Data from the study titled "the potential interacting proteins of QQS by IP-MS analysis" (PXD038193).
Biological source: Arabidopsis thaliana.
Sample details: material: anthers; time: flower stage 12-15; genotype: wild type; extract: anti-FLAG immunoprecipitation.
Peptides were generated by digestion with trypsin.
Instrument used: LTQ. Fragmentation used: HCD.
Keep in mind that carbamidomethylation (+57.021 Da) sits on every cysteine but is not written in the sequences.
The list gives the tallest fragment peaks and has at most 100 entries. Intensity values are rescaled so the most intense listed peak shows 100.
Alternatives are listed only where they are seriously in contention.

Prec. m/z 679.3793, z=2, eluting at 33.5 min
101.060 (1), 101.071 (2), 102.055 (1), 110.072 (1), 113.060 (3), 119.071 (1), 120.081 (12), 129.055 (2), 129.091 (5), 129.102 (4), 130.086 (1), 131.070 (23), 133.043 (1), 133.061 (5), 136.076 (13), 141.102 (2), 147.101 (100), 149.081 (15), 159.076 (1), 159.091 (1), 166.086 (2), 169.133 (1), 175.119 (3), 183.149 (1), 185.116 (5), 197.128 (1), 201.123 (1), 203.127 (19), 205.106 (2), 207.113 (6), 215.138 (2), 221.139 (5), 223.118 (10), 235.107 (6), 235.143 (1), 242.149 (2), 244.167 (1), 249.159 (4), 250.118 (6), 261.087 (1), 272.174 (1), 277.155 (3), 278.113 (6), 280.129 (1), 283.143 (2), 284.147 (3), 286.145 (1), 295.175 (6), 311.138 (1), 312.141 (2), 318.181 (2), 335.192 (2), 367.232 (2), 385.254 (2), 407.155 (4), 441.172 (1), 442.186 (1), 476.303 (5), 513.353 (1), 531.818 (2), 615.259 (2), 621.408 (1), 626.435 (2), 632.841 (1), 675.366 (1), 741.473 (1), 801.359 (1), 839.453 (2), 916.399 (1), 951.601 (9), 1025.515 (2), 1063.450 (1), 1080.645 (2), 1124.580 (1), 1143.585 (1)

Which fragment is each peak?
y(1) 175.119
y(3) 385.254
y(4) 513.353
y(5) 626.435
y(6) 741.473
y(8) 951.601
y(8)(2+) 476.303
y(9) 1080.645
b(2) 278.113
b(3) 407.155
y(9)-H2O(2+) 531.818
b(2)-NH3 261.087
a(2) 250.118
imm(E) 102.055
imm(Y) 136.076

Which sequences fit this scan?
NYEPLDLKPLR (secure, 99%)

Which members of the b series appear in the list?
b2 and b3.